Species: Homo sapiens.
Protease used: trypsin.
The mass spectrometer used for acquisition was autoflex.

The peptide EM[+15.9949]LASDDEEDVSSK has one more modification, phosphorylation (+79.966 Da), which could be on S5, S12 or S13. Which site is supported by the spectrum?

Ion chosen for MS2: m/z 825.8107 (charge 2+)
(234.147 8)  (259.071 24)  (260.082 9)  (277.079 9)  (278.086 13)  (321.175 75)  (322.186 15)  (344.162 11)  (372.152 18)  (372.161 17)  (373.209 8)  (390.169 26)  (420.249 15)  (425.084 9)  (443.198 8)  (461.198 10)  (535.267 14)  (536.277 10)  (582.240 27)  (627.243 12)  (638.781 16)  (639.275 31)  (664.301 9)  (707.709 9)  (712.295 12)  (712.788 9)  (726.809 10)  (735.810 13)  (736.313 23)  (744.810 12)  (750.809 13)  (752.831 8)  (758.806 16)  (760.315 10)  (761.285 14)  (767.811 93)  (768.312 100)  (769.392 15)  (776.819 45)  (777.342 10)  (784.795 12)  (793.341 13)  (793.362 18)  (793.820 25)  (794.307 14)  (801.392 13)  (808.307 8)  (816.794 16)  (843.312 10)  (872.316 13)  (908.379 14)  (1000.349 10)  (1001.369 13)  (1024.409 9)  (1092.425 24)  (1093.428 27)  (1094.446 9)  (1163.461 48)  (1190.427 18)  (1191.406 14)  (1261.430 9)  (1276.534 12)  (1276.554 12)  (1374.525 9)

With the modification on S5 there is a fit to y3 at 321.175, y4 at 420.249 and y7 at 793.362; with it on S12 there is not. y3 at 321.175, y4 at 420.249 and y7 at 793.362 can be matched with the modification on S5, but not with it on S13. EM[+15.9949]LAS[+79.9663]DDEEDVSSK, with S5 as the site.

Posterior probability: 99%
Annotation: y2 234.147, b2-H2O 259.071, y3 321.175, b3-H2O 372.161, b3 390.169, y4 420.249, b4-H2O 443.198, b4 461.198, y5 535.267, y11-H3PO4²⁺ 582.240, y12-H3PO4²⁺ 638.781, y13-H3PO4²⁺ 712.295, y13²⁺ 761.285, parent-H3PO4²⁺ 776.819, y7 793.362, parent-H2O²⁺ 816.794, y8 908.379, y10-H3PO4 1092.425, y10-H3PO4 isotope 1093.428, y11-H3PO4 1163.461, y10 1190.427, y11 1261.430, y12-H3PO4 1276.554, y12 1374.525